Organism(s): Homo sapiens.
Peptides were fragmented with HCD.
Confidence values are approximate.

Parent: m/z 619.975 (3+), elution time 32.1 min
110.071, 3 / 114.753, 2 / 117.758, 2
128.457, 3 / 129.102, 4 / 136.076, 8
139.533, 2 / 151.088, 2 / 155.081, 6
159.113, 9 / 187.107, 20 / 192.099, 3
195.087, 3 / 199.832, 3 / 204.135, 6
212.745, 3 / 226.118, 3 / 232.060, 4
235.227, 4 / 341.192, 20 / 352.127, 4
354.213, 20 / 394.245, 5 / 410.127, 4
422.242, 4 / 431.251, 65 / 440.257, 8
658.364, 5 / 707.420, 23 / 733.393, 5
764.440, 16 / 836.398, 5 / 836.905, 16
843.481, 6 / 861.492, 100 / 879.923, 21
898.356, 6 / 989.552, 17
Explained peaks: y_2+ = 204.135; y_3+ = 341.192; y_4+ = 440.257; y_7+ = 707.420; y_7++ = 354.213; y_8+ = 764.440; y_9+ = 861.492; y_9++ = 431.251; y_11+ = 989.552; y_20++ = 879.923; b_2+ = 187.107; y_1-H2O+ = 129.102; b_3-H2O+ = 226.118; a_2+ = 159.113; int PG = 155.081; int HG = 195.087; int PGPGL = 422.242; immonium H = 110.071; immonium Y = 136.076
Call: VSGGSSSSGYGAPGPGLVHGK
Match confidence: high
Mods: none; Elemental formula: C79H124N24O28; Theoretical neutral mass: 1856.9017 Da; Species: Homo sapiens; Measured neutral mass: 1856.903 Da; Residues the ladder does not order: G3-Y10, G11-A12, P15-L17, G20-K21